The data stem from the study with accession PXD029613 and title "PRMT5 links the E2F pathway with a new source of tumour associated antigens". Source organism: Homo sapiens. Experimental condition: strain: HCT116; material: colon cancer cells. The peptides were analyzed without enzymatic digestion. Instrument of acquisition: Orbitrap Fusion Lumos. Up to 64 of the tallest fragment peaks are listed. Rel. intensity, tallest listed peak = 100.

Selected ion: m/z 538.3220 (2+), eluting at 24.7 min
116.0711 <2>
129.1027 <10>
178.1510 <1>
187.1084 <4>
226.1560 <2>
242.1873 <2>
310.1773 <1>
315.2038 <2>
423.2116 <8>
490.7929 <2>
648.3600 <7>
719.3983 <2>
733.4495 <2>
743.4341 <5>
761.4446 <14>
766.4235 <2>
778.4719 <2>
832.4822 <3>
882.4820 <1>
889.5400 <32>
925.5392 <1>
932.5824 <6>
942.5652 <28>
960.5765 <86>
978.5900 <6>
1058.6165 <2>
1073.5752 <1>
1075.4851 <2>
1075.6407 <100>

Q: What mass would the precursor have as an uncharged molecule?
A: It is 1074.629 Da, since (m/z − 1.00728) × 2 gives that value.

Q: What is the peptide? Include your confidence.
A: REHPKLKAP, firm, 99%

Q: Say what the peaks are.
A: 116.07 is y1, 187.11 is y2, 226.16 is internal PK, 242.19 is internal KL, 315.20 is y3, 423.21 is b3, 648.36 is b5, 733.45 is a6, 743.43 is b6-H2O, 761.44 is b6, 889.54 is b7, 932.58 is a8, 942.57 is b8-H2O, 960.58 is b8, 1075.64 is prec

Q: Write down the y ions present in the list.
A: y1, y2 and y3.

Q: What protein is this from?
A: Mucosa-associated lymphoid tissue lymphoma translocation protein 1 (MALT1, Q9UDY8), residues 354 to 362.

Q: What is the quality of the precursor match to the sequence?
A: With a calculated m/z of 538.3222, the error comes to -0.3 ppm.